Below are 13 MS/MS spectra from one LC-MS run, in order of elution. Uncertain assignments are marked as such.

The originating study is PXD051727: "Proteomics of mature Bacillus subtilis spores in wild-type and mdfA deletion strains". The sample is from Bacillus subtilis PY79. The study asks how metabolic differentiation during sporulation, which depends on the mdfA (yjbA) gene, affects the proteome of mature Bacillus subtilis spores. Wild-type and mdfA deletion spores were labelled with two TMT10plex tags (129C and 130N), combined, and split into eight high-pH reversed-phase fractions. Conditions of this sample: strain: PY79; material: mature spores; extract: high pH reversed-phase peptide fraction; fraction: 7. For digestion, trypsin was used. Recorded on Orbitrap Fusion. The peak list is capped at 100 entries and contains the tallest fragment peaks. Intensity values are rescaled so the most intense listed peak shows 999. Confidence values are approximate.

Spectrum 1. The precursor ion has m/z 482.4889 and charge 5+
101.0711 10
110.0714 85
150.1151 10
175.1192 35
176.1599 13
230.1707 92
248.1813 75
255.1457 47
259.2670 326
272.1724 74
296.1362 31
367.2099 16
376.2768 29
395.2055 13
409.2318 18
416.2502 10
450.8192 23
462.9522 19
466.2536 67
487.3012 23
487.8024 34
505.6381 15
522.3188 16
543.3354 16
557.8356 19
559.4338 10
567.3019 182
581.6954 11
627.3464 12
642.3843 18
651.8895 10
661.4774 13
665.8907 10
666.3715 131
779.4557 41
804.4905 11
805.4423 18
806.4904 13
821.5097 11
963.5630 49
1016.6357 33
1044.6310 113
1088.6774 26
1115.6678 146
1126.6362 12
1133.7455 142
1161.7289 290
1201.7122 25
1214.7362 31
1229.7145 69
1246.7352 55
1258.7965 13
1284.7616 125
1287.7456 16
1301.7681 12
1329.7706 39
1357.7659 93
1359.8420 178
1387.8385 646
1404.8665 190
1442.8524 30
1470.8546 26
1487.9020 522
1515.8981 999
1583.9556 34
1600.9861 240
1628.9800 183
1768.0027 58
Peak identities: b7 at 1515.8981, b6 at 1387.8385, a7 at 1487.9020, a8 at 1600.9861, b8 at 1628.9800, y5 at 567.3019, a6 at 1359.8420, y6 at 666.3715, cleaved tag at 230.1707, H immonium at 110.0714, y2 at 272.1724, y4 at 466.2536, y2-NH3 at 255.1457, y7 at 779.4557, y1 at 175.1192, int TGH at 296.1362, y3 at 409.2318, int VTGH at 395.2055, b5 at 1258.7965, b3 at 804.4905, Q immonium at 101.0711, a1 at 559.4338
Proposed peptide: (+229.16)-K(+229.16)GC(+57.02)K(+229.16)PEQILVTGHPR selected as M+1
ID confidence: confident, 99%
Monoisotopic mass: 2406.4138 Da; Protein match: Spore coat polysaccharide biosynthesis protein SpsB (spsB, P39622); Measured neutral mass: 2407.408 Da (M+1 peak); Order not fixed by the main ion series: K1-C3, K4-P5

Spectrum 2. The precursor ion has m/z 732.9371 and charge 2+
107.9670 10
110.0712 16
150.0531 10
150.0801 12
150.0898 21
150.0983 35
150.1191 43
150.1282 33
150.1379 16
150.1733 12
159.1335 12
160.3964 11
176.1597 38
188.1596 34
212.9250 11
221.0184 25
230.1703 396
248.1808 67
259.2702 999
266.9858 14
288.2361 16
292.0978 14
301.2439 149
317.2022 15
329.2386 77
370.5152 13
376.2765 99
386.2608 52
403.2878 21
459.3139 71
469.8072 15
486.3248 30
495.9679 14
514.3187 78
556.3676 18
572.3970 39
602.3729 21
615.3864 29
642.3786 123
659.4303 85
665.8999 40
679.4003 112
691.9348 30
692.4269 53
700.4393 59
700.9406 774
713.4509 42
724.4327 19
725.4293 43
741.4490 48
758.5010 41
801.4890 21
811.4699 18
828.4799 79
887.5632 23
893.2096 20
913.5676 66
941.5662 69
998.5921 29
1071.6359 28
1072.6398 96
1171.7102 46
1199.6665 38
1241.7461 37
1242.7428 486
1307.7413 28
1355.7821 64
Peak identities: prec-CH4SO++ isotope at 700.9406, cleaved tag at 230.1703, a1 at 301.2439, b4 at 642.3786, y1 at 376.2765, y8-CH4SO isotope at 1072.6398, y4-CH4SO at 659.4303, b6 at 828.4799, b3 at 514.3187, b1 at 329.2386, y2-CH4SO at 459.3139, b7 at 941.5662, a7 at 913.5676, prec-CH4SO++ at 700.4393, b2 at 386.2608, b5 at 741.4490, a5 at 713.4509, y5-CH4SO at 758.5010, y3-CH4SO at 572.3970, a3 at 486.3248, y8-CH4SO at 1071.6359
Proposed peptide: (+229.16)-VGQQVSLM(+15.99)K(+229.16) selected as M+1
ID confidence: confident, 99%
Monoisotopic mass: 1462.8583 Da; Protein match: Large ribosomal subunit assembly factor BipA (bipA, O07631); Measured neutral mass: 1463.860 Da (M+1 peak); Order not fixed by the main ion series: none

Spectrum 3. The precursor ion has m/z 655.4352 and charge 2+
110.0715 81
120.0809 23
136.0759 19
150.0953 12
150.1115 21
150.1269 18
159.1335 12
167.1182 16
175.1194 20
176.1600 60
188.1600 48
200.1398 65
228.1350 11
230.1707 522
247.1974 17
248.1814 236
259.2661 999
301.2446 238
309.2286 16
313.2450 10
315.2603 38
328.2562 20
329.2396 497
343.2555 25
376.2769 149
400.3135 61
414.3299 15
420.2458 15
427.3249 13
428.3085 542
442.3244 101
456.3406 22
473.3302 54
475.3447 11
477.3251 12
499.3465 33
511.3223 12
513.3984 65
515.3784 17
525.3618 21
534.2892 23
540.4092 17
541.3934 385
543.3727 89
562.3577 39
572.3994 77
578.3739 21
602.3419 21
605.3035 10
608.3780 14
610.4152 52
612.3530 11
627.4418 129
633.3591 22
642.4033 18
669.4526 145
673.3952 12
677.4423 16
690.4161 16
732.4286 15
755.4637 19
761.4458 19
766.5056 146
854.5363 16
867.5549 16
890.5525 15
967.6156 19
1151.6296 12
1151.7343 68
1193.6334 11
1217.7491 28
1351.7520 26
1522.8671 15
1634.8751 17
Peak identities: cleaved tag at 230.1707, b1 at 329.2396, a1 at 301.2446, y1 at 376.2769, y5 at 766.5056, y4 at 669.4526, b2 at 442.3244, b3 at 543.3727, y3 at 572.3994, b3-H2O at 525.3618, a3 at 515.3784, y6 at 867.5549, a2 at 414.3299, y2 at 475.3447
Proposed peptide: (+229.16)-VLTPPPVK(+229.16) selected as M+1
ID confidence: confident, 99%
Monoisotopic mass: 1307.8583 Da; Protein match: Methionyl-tRNA formyltransferase (fmt, P94463); Measured neutral mass: 1308.856 Da (M+1 peak); Order not fixed by the main ion series: none

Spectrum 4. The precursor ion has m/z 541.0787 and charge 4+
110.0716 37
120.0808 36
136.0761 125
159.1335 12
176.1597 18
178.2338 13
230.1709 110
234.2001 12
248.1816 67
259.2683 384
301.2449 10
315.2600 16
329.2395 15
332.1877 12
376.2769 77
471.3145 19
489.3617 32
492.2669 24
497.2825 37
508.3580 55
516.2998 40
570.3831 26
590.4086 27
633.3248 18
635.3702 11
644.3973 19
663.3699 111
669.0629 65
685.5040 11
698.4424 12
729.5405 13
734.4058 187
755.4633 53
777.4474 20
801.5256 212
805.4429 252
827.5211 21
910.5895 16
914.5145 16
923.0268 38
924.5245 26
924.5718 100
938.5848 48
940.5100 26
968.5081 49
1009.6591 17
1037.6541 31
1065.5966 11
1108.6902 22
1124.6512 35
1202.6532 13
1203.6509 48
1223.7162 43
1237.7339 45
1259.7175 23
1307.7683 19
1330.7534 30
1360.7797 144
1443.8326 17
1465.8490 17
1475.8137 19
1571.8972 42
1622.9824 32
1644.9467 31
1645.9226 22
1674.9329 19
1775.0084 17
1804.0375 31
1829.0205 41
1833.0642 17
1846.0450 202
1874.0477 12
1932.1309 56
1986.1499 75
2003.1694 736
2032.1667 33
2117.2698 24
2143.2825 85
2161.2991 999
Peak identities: prec at 2161.2991, b3 at 801.5256, y10 at 1360.7797, cleaved tag at 230.1709, y1 at 376.2769, b4 at 938.5848, y9 at 1223.7162, b10 at 1571.8972, H immonium at 110.0716, y8 at 1124.6512, y2 at 489.3617, b5 at 1037.6541, b8 at 1330.7534, y3 at 590.4086, b7 at 1259.7175, b6 at 1108.6902, b10-H2O++ at 777.4474, y11 at 1475.8137, b9 at 1443.8326, a5 at 1009.6591, y12 at 1833.0642, a4 at 910.5895, b1 at 329.2395, a1 at 301.2449
Proposed peptide: (+229.16)-VK(+229.16)DHVAEALQTLK(+229.16) with a sodium ion in place of a proton (+21.982 Da); the site is not settled
ID confidence: fairly confident, 90%
Protein match: Peroxiredoxin Bcp (ygaF, Q796Y8); Measured neutral mass: 2160.286 Da

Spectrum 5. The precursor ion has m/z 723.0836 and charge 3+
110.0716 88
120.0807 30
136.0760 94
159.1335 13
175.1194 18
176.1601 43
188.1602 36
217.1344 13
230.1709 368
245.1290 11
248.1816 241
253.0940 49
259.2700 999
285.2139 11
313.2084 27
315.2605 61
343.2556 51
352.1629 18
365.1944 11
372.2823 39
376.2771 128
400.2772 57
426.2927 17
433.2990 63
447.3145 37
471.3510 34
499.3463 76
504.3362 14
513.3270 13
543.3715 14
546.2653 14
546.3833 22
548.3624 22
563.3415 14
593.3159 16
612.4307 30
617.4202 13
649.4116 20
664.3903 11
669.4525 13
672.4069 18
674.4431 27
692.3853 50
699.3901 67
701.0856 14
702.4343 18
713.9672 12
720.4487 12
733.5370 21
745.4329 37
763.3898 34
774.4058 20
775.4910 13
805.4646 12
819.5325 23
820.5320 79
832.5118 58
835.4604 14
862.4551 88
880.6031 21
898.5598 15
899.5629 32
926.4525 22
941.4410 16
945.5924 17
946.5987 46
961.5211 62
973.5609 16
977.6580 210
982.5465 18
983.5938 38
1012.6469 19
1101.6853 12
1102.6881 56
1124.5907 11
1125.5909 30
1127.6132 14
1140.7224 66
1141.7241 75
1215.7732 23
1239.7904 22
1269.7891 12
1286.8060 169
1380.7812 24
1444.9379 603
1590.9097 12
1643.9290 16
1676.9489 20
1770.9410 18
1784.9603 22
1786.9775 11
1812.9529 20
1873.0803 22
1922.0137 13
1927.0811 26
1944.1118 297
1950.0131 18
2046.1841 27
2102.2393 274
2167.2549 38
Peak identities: cleaved tag at 230.1709, y4 at 977.6580, y1 at 376.2771, Y immonium at 136.0760, b6-CH4SO at 862.4551, y5 isotope at 1141.7241, b5-CH4SO at 699.3901, y5 at 1140.7224, b7-CH4SO at 961.5211, b5 at 763.3898, b8-CH4SO isotope at 1125.5909, F immonium at 120.0807, y6 at 1239.7904, b6 at 926.4525, y2 at 733.5370, y3 at 880.6031, b2-CH4SO at 426.2927, prec-CH4SO+++ at 701.0856, b3-CH4SO at 513.3270, b8-CH4SO at 1124.5907
Proposed peptide: (+229.16)-M(+15.99)ISGEYVYPFK(+229.16)K(+229.16) selected as M+2
ID confidence: fairly confident, 90%
Monoisotopic mass: 2164.2211 Da; Protein match: Mannose-6-phosphate isomerase ManA (manA, O31646); Measured neutral mass: 2166.229 Da (M+2 peak); Order not fixed by the main ion series: M1-E5

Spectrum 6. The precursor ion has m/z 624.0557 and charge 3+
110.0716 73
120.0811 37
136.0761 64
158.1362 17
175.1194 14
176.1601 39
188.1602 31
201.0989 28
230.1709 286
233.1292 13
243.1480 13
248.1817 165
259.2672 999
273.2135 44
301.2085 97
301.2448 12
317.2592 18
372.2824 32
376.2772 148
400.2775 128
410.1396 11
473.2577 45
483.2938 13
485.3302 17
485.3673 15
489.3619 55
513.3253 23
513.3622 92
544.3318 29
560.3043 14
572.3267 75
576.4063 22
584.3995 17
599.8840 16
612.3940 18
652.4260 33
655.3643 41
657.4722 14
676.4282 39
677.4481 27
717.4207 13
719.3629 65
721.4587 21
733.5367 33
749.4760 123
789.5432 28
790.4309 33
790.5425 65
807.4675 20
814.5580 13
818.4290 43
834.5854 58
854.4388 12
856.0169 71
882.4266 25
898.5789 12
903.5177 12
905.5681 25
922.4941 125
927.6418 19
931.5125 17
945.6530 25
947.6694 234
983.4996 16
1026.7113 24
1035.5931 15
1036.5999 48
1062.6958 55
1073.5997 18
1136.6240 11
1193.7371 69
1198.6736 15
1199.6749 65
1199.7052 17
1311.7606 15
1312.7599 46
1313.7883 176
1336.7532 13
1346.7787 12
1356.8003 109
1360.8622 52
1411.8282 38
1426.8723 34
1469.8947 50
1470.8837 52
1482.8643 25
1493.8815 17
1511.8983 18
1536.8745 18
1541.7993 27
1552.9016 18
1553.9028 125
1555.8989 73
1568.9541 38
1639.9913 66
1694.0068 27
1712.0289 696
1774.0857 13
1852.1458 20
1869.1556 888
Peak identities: prec at 1869.1556, cleaved tag at 230.1709, y4 at 947.6694, y1 at 376.2772, b2 at 400.2775, b6 at 922.4941, y7 at 1356.8003, b1 at 301.2085, b3 at 513.3622, y6 at 1193.7371, Y immonium at 136.0761, y3 at 834.5854, y5 at 1062.6958, y8 at 1469.8947, a1 at 273.2135, b4 at 676.4282, y9 at 1568.9541, y2 at 733.5367, a2 at 372.2824, b5 at 807.4675, b9 at 1493.8815, a3 at 485.3673, b8 at 1136.6240, int YMD at 410.1396
Proposed peptide: (+229.16)-AVIYMDITK(+229.16)K(+229.16) selected as M+1
ID confidence: confident, 99%
Monoisotopic mass: 1868.1414 Da; Protein match: Sporulation protein YpeB (ypeB, P38490); Measured neutral mass: 1869.145 Da (M+1 peak); Order not fixed by the main ion series: none

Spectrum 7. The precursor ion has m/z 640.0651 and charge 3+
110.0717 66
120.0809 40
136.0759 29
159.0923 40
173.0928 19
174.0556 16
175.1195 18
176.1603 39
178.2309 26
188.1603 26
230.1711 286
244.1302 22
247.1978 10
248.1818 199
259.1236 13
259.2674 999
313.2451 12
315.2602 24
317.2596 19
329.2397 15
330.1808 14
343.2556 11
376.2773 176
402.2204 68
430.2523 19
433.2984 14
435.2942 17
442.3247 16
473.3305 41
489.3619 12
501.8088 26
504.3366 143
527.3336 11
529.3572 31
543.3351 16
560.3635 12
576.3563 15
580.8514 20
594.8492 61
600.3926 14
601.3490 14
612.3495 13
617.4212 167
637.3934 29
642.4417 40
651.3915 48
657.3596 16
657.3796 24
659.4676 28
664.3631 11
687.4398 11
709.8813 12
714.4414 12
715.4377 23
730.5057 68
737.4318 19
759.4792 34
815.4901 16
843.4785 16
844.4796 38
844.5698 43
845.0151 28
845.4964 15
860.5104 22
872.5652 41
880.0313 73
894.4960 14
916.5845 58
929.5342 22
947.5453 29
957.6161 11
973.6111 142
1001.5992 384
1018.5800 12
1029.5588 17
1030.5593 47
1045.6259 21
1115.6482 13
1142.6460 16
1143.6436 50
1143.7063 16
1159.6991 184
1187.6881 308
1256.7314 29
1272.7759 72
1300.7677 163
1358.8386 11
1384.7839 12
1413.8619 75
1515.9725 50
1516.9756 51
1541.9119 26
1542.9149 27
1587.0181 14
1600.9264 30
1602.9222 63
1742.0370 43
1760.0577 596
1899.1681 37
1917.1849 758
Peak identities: prec at 1917.1849, b5 at 1001.5992, b6 at 1187.6881, cleaved tag at 230.1711, a6 at 1159.6991, y1 at 376.2773, y3 at 617.4212, b7 at 1300.7677, y2 at 504.3366, a5 at 973.6111, b8 at 1413.8619, a7 at 1272.7759, b2 at 402.2204, y4 at 730.5057, y5 at 916.5845, y8 isotope at 1516.9756, y8 at 1515.9725, a4 at 844.5698, b4 at 872.5652, W immonium at 159.0923, b3 at 759.4792, b9 isotope at 1542.9149, b9 at 1541.9119, y6 at 1045.6259, y3-NH3 at 600.3926
Proposed peptide: (+229.16)-GDK(+229.16)LEWIIQK(+229.16) selected as M+1
ID confidence: confident, 99%
Monoisotopic mass: 1916.1704 Da; Protein match: Ribosomal RNA small subunit methyltransferase E (rsmE, P54461); Measured neutral mass: 1917.173 Da (M+1 peak); Order not fixed by the main ion series: G1-D2

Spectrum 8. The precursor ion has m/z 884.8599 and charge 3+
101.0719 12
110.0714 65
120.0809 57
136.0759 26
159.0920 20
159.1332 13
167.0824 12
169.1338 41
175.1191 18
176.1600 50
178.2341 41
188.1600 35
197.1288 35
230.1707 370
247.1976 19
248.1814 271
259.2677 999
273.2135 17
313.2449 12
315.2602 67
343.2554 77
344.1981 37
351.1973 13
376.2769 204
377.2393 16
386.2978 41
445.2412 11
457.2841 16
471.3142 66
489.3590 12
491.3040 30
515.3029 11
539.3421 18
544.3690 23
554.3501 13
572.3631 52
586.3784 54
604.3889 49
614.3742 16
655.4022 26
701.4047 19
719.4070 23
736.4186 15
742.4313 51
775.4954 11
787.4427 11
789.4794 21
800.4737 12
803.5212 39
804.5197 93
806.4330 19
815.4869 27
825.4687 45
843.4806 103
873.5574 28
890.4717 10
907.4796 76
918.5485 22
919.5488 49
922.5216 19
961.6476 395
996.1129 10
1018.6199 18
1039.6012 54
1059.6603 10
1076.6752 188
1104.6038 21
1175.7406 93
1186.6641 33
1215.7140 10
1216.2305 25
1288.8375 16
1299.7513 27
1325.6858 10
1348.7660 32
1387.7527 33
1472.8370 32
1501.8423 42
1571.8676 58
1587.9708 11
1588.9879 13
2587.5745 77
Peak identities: y4 at 961.6476, cleaved tag at 230.1707, y1 at 376.2769, y5 at 1076.6752, b6-CH4SO at 843.4806, y6 at 1175.7406, b1 at 343.2554, b6 at 907.4796, a1 at 315.2602, b2 at 471.3142, F immonium at 120.0809, y3-H2O at 586.3784, b8-CH4SO at 1039.6012, b3 at 572.3631, b5-CH4SO at 742.4313, y3 at 604.3889, int PVF at 344.1981, b9-CH4SO at 1186.6641, y2 at 491.3040, b10-CH4SO at 1299.7513, b4-CH4SO at 655.4022, a3 at 544.3690, int N(+0.98)K(+229.16)ID at 701.4047, b5 at 806.4330, int PVFL at 457.2841, y7 at 1288.8375, b3-H2O at 554.3501, Q immonium at 101.0719
Proposed peptide: (+229.16)-LQTM(+15.99)STPVFLIVN(+0.98)K(+229.16)IDK(+229.16) selected as M+1
ID confidence: fairly confident, 90%
Monoisotopic mass: 2650.5588 Da; Protein match: GTPase Era (era, P42182); Measured neutral mass: 2651.558 Da (M+1 peak); Order not fixed by the main ion series: M4-S5, P7-L10

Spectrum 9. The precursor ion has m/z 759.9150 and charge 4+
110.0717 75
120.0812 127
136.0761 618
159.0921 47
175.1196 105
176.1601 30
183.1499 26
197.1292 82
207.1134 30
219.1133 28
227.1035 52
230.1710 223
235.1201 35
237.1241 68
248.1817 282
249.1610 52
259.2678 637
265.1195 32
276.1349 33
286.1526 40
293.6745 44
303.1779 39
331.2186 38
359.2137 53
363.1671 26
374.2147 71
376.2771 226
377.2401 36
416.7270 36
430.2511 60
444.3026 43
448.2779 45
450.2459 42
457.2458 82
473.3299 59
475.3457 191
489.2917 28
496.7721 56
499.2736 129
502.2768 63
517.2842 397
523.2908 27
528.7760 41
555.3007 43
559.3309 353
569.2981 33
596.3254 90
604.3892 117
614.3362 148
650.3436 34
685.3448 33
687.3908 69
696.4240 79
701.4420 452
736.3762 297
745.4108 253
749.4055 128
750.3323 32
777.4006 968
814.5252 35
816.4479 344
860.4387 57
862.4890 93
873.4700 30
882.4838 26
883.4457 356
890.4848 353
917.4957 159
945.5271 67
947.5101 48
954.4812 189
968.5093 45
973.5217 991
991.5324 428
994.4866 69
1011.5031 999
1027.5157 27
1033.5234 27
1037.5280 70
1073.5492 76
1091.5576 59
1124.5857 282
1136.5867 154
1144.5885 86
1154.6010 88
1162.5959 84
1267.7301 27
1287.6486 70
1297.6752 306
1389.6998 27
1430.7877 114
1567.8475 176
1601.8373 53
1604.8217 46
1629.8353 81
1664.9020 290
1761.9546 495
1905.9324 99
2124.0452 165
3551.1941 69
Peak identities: no ion series assigned
Proposed peptide: no confident match
Measured neutral mass: 3035.631 Da

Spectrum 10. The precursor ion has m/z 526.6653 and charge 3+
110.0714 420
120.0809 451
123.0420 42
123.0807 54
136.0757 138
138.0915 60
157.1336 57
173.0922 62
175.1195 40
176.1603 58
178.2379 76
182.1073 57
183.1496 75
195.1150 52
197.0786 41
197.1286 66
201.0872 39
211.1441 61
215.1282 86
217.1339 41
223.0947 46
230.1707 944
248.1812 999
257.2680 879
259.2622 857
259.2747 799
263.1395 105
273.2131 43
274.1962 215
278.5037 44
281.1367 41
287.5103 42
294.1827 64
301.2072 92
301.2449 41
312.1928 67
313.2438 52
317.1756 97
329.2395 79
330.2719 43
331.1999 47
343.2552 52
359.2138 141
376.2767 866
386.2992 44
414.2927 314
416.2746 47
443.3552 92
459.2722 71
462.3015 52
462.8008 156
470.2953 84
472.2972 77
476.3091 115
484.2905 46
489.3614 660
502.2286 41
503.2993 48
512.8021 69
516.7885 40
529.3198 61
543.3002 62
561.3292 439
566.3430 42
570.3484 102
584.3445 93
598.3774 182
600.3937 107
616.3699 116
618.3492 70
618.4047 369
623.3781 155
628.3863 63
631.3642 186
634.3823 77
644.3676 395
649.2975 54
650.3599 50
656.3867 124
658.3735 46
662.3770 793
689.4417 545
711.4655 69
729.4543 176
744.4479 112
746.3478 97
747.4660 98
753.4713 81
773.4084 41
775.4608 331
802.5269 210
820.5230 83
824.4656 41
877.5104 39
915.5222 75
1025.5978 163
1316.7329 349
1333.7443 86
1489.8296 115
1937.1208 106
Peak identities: cleaved tag at 230.1707, y1 at 376.2767, b4 at 662.3770, y2 at 489.3614, y4 at 689.4417, b3 at 561.3292, b4-H2O at 644.3676, y3 at 618.4047, b5 at 775.4608, b2 at 414.2927, y5 at 802.5269, b4-CH4SO at 598.3774, y3-H2O at 600.3937, a5 at 747.4660, b1 at 301.2072, a4 at 634.3823, b5-CH4SO at 711.4655, a2 at 386.2992, a1 at 273.2131
Proposed peptide: (+229.16)-AIM(+15.99)TLLAELK(+229.16) selected as M+1
ID confidence: confident, 99%
Monoisotopic mass: 1575.9675 Da; Protein match: Manganese transport system ATP-binding protein MntB (mntB, O34338); Measured neutral mass: 1576.974 Da (M+1 peak); Order not fixed by the main ion series: none

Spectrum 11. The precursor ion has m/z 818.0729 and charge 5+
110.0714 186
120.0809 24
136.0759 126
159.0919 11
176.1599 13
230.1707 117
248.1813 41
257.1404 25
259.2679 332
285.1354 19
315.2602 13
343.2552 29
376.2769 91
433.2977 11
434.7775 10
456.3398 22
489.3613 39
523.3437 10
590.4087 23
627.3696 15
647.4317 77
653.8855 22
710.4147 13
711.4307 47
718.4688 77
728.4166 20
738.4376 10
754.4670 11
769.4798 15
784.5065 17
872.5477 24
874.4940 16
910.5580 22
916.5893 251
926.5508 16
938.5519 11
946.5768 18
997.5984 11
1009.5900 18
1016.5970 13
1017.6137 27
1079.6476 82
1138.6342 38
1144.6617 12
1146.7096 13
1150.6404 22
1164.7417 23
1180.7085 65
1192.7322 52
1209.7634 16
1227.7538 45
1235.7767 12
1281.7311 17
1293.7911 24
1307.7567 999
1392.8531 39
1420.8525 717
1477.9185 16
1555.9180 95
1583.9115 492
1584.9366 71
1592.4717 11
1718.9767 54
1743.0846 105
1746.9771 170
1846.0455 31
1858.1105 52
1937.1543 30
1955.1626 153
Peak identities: b7 at 1307.7567, b8 at 1420.8525, b9 at 1583.9115, b4 at 916.5893, H immonium at 110.0714, b10 at 1746.9771, y15 at 1955.1626, Y immonium at 136.0759, cleaved tag at 230.1707, y13 at 1743.0846, a9 at 1555.9180, y1 at 376.2769, b5 at 1079.6476, y5 at 718.4688, y4 at 647.4317, a10 at 1718.9767, b6 at 1192.7322, y14 at 1858.1105, y10 at 1227.7538, y2 at 489.3613, a8 at 1392.8531, b11 at 1846.0455, y15-H2O at 1937.1543, b1 at 343.2552, y8 at 1017.6137, int HF-CO at 257.1404, F immonium at 120.0809, y3 at 590.4087, a6 at 1164.7417, int PDGK(+229.16)T at 728.4166, int HF at 285.1354, y7 at 946.5768, int PDGK(+229.16) at 627.3696, a1 at 315.2602
Proposed peptide: (+229.16)-LK(+229.16)TDYIDLYYVHFPDGK(+229.16)TPLAEVAGTLK(+229.16) selected as M+2
ID confidence: confident, 99%
Monoisotopic mass: 4083.3108 Da; Protein match: Uncharacterized oxidoreductase YccK (yccK, P46905); Measured neutral mass: 4085.328 Da (M+2 peak); Order not fixed by the main ion series: K2-D4, H12-F13, G16-T18, P19-L20, E22-V23

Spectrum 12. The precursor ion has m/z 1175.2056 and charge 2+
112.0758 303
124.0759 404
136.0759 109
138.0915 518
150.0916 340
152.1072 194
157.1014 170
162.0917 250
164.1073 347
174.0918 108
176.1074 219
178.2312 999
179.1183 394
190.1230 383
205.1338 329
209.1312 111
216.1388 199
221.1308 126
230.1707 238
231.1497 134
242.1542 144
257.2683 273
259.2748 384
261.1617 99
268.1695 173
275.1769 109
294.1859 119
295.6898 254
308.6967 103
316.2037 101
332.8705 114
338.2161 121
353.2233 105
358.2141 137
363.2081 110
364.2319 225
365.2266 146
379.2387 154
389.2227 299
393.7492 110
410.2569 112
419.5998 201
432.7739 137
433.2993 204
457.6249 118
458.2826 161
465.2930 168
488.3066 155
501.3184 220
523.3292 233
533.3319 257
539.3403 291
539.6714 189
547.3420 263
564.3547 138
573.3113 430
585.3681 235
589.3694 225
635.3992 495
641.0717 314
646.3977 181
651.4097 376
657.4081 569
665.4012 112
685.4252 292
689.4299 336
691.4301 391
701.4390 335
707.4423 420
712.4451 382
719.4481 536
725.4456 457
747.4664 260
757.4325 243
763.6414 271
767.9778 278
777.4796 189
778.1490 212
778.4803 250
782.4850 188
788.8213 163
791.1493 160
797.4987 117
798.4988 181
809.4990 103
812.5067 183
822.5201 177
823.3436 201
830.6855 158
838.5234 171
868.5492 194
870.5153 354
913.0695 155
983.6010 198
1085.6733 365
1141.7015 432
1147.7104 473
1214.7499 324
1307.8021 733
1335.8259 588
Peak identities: b3 at 573.3113, b6 at 870.5153, b5 at 757.4325, cleaved tag at 230.1707, y2 at 433.2993, b7 at 983.6010, b2 at 458.2826, Y immonium at 136.0759
Proposed peptide: (+229.16)-VEDALLITGAVSQLYIGK(+229.16) selected as M+1
ID confidence: tentative, 45%
Measured neutral mass: 2348.397 Da (M+1 peak)

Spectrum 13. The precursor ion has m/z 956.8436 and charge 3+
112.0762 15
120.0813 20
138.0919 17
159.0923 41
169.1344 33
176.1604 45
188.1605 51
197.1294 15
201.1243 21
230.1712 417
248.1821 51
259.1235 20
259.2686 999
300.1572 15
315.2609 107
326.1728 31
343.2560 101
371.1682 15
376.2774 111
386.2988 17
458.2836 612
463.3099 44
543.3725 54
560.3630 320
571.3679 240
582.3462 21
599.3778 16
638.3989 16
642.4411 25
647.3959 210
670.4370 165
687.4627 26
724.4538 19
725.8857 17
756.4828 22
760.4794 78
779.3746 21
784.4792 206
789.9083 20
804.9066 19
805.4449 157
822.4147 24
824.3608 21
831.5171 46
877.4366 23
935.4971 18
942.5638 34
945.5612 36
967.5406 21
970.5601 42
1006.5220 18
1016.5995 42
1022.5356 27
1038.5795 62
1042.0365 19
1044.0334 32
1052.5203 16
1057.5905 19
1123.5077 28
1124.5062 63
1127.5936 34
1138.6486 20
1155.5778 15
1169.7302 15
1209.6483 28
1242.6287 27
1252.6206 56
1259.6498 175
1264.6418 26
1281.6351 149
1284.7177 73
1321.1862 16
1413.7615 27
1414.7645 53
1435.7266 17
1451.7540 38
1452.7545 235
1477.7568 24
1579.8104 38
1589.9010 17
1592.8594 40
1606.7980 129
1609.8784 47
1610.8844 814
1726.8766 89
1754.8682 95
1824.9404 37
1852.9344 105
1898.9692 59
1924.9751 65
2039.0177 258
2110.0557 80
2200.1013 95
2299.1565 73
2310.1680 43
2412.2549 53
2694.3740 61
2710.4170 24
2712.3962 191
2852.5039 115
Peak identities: b2 at 458.2836, cleaved tag at 230.1712, y3 at 560.3630, b3 at 571.3679, y4 at 647.3959, b5 at 784.4792, b9 at 1259.6498, b4 at 670.4370, y13++ at 805.4449, b12 at 1606.7980, y1 at 376.2774, a1 at 315.2609, b14 at 1852.9344, b1 at 343.2560, y5 at 760.4794, y16 at 1898.9692, a3 at 543.3725, y13 at 1609.8784, y6 at 831.5171, y2 at 463.3099, b6 at 970.5601, y8 at 1016.5995, W immonium at 159.0923, y13-NH3 at 1592.8594, a14 at 1824.9404, y7 at 945.5612, a6 at 942.5638, b8-NH3 at 1127.5936, y11 at 1413.7615, b9-NH3 at 1242.6287, a4 at 642.4411, a5 at 756.4828, F immonium at 120.0813, b7 at 1057.5905
Proposed peptide: (+229.16)-IDIVNWSSDPVEFVANALSPSK(+229.16) and a sodium ion in place of a proton (+21.982 Da), position not fixed by the fragments
ID confidence: fairly confident, 90%
Protein match: Transcription termination/antitermination protein NusA (nusA, P32727); Measured neutral mass: 2867.509 Da